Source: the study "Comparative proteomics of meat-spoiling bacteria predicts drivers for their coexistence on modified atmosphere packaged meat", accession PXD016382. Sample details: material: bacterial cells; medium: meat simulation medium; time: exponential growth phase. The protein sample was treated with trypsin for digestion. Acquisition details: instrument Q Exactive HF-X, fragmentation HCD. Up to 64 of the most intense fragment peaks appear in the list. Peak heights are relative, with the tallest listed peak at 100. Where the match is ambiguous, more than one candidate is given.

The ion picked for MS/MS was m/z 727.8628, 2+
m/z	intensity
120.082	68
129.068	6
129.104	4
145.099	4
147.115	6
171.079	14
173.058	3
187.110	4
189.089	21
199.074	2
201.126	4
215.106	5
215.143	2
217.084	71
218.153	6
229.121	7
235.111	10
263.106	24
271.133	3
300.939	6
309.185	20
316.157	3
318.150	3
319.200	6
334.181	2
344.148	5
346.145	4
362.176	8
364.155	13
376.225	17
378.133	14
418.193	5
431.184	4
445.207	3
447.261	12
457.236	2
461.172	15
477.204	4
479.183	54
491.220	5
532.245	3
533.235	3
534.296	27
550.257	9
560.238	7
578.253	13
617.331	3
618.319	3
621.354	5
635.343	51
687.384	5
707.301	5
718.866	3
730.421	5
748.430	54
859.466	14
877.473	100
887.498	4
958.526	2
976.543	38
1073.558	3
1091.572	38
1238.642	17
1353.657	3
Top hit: TDFDVELTSAGTAK - 99%
Modified residues: none; Formula: C62H99N15O25; Monoisotopic mass: 1453.6937 Da; Mass error: +11.9 ppm; Backbone bonds with an ion: 12 of 13; Order not shown by the fragments: T1-D2
Peak labels:
y(1)	147.115
y(2)	218.153
y(3)	319.200
y(4)	376.225
y(5)	447.261
y(6)	534.296
y(7)	635.343
y(8)	748.430
y(9)	877.473
y(10)	976.543
y(11)	1091.572
y(12)	1238.642
b(2)	217.084
b(3)	364.155
b(4)	479.183
b(5)	578.253
b(6)	707.301
y(1)-18	129.104
y(2)-17	201.126
y(7)-18	617.331
y(7)-17	618.319
y(8)-18	730.421
y(9)-18	859.466
y(10)-18	958.526
y(11)-18	1073.558
b(2)-18	199.074
b(3)-18	346.145
b(4)-18	461.172
b(5)-18	560.238
a(2)	189.089
a(5)	550.257
int(AG)	129.068
int(DV-28)	187.110
int(DV)	215.106
int(LT)	215.143
int(VE)	229.121
int(DF-28)	235.111
int(DF)	263.106
int(DVE)	344.148
int(FDV)	362.176
int(DFD)	378.133
int(DVEL)	457.236
int(DFDV)	477.204
int(FDVE)	491.220
Imm-F	120.082